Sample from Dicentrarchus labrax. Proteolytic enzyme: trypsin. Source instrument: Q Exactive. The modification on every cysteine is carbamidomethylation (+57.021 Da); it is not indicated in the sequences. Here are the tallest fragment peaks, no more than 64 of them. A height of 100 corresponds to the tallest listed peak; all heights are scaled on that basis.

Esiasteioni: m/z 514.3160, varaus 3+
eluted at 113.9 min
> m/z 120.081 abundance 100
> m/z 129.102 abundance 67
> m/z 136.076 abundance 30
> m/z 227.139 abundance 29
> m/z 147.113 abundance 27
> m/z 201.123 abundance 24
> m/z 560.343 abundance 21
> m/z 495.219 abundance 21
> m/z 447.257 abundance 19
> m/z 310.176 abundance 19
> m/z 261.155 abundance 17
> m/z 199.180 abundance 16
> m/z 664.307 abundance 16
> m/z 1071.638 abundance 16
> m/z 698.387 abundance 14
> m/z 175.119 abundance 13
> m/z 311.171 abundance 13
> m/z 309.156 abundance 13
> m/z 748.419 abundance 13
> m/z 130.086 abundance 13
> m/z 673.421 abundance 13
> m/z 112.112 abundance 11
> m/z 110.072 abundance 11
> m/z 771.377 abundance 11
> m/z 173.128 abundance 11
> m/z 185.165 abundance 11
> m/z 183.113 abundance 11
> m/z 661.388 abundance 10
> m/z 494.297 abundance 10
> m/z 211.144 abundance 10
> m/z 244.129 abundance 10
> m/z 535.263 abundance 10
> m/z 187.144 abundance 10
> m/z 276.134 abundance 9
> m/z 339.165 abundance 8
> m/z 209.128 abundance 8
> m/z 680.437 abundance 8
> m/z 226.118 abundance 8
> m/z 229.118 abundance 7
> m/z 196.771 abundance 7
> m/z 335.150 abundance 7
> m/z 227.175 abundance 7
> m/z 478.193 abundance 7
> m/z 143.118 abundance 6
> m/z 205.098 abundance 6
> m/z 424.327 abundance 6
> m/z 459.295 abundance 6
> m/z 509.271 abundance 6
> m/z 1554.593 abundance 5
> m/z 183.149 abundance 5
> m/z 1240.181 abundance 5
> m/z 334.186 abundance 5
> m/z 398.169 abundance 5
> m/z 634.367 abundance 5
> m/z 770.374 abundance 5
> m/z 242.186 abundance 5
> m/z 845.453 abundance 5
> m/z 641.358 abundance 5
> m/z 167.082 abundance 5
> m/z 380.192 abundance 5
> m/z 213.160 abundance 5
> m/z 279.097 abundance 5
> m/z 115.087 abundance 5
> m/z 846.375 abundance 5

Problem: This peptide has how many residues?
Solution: The peptide is 14 residues long.

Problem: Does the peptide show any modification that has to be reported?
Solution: No, none to report.

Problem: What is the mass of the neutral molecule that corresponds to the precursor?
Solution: By the relation M = (m/z − 1.00728) × 3, M is 1539.926 Da.

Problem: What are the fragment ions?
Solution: 147.113 [y1+], 261.155 [y2+], 447.257 [y4+], 560.343 [y5+], 661.388 [y6+], 748.419 [y7+], 1071.638 [y10+], 229.118 [b2+], 680.437 [b6+], 129.102 [y1-H2O+], 130.086 [y1-NH3+], 244.129 [y2-NH3+], 227.139 [b4-NH3++], 201.123 [a2+]

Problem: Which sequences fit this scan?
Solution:
* IDLKPLLSTLSVNK (confidence 99%)

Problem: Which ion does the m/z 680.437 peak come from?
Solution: The annotation at m/z 680.437 is b6+, which stands for the first 6 residues (IDLKPL), charge 1+.

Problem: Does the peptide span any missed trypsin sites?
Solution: No site was missed.

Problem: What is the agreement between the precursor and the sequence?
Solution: The m/z should be 514.3151 in theory, so the error is +1.7 ppm.

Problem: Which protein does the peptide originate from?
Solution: Eukaryotic translation initiation factor 4E nuclear import factor 1 (eif4enif1, A0A8C4I7Z1), residues 398 to 411.